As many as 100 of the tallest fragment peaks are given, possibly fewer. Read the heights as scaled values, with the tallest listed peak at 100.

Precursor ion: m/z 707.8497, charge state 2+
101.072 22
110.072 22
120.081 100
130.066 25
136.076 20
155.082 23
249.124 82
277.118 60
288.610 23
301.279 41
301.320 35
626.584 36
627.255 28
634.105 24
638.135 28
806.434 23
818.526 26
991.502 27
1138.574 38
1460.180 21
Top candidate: FEFGQETSQTLK (0.90)
PTMs: none | Calculated mass: 1413.6776 Da | Intensity explained: 50% | Taxon: Homo sapiens | Order taken from the database: F1-E2, G4-Q5, E6-K12
Annotation: 101.07 imm. Q, 120.08 imm. F, 249.12 a2+, 277.12 b2+, 806.43 y7+, 991.50 y9+, 1138.57 y10+

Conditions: The specimen is from Homo sapiens. Cleaved with trypsin. The spectra come from Q Exactive HF-X, and fragmentation was by HCD.